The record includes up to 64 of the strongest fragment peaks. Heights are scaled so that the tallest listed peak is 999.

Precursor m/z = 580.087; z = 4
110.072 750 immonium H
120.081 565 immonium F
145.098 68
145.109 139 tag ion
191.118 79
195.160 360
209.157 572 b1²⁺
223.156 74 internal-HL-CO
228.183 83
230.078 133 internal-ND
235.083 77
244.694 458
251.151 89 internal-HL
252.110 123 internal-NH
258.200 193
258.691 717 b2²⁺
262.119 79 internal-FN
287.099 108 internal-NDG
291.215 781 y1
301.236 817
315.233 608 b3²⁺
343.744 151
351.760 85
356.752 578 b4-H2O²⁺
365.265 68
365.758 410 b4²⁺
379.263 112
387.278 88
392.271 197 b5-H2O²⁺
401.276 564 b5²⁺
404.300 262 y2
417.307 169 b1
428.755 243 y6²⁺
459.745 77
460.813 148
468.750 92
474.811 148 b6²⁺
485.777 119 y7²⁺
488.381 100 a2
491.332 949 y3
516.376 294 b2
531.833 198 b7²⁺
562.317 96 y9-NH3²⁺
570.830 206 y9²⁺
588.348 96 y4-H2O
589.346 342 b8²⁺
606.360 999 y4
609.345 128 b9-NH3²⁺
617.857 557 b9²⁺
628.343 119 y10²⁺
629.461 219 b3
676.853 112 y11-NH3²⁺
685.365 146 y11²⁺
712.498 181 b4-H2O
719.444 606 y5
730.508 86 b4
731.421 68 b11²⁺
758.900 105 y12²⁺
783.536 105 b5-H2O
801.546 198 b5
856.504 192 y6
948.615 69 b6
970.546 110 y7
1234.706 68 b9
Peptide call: [iTRAQ4plex]-K[iTRAQ4plex]VITAFNDGLNHLDSLK[iTRAQ4plex] (99%)
Mods: an iTRAQ 4-plex tag on the N-terminus, an iTRAQ 4-plex tag on K1 and an iTRAQ 4-plex tag on K17
Formula: C96[13C]9H173N26[15N]3O29
Calculated monoisotopic mass: 2316.3167 Da
Intensity explained: 82%
Neutral mass: 2316.319 Da
Stretches of unproven order: none

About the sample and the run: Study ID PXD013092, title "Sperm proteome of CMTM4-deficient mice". Organism of origin: Mus musculus. Recorded for this sample: material: sperm; itraq mix: Cmtm4 knockout and wild type. Proteins were subjected to digestion with trypsin. Spectrometer: Q Exactive.